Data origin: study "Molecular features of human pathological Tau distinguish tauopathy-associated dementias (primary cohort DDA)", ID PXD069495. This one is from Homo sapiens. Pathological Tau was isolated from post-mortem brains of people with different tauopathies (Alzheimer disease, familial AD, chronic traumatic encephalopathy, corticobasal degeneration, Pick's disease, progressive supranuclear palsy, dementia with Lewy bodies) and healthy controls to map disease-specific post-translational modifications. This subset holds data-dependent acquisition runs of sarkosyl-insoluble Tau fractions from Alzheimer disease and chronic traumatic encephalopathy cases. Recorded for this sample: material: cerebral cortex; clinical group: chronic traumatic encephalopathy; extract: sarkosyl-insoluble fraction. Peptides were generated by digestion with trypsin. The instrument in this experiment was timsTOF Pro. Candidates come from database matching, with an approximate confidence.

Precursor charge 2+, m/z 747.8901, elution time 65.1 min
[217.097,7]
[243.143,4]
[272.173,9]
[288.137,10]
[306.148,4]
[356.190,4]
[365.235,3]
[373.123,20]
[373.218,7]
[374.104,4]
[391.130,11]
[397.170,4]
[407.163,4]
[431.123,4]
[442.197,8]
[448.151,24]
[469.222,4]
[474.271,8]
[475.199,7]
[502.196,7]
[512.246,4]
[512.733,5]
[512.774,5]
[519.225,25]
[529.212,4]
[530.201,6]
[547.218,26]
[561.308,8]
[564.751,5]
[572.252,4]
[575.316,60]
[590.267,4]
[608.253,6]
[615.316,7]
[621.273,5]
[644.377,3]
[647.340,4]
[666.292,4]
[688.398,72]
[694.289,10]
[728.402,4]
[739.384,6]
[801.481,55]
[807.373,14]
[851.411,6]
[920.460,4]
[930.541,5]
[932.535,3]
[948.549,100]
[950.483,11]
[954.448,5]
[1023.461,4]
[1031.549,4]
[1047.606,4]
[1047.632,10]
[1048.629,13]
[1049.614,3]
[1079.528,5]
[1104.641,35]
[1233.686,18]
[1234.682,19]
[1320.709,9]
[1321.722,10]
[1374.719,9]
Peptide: C(+71.04)SEGVFLLTTTPR
Confidence: near certain
Next best: none
Modified residues: propionamide on C1
Precursor error: +7.2 ppm
Share of listed intensity explained: 75%
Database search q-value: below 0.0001
Source protein: Splicing factor, proline- and glutamine-rich (SFPQ, P23246)
What each peak is:
ion	m/z
y8	948.549
y6	688.398
y5	575.316
y7	801.481
y10	1104.641
b5	547.218
a5	519.225
b4	448.151
b3-H2O	373.123
y11 13C	1234.682
y11	1233.686
b7	807.373
y9 13C	1048.629
b3	391.130
b6	694.289
y9	1047.632
y12 13C	1321.722
y2	272.173
y12	1320.709
y4	474.271
y3	373.218
p-NH3(2+)	739.384
y8-H2O	930.541
y3-NH3	356.190
b8	920.460
b5-H2O	529.212
a6	666.292